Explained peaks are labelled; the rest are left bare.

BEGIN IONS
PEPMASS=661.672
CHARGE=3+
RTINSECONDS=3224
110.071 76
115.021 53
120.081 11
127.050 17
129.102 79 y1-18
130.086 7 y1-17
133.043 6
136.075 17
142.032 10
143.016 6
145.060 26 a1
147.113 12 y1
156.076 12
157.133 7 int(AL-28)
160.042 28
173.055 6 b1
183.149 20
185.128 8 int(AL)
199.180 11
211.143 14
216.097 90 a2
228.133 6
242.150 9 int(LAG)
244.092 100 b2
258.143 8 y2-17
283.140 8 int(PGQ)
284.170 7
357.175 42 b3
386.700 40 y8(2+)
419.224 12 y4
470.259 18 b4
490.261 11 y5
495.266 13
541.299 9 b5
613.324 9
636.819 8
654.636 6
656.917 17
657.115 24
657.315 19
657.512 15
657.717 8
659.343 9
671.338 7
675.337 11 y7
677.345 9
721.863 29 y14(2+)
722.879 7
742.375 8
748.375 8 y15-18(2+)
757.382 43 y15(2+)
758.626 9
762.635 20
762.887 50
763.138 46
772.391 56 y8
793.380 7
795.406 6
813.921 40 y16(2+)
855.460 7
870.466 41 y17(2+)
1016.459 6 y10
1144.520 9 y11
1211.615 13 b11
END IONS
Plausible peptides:
  [+57.0215]-DALLAGLKQDEPGQAGSQK, probability 80%
  D[+57.0215]ALLAGLKQDEPGQAGSQK, probability 5%
The site of the modification is ambiguous.
Source protein: AT-rich interactive domain-containing protein 2 (ARID2, Q68CP9); Location: 1694-1712; Organism: Homo sapiens

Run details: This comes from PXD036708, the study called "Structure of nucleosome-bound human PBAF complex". The origin of the sample is Homo sapiens. Experimental condition: strain: Expi293F; material: purified recombinant PBAF complex bound to acetylated nucleosome; treatment: DSS cross-linking with ADP-BeF3. The digest was prepared with trypsin. Instrument: Q Exactive; fragmentation: HCD.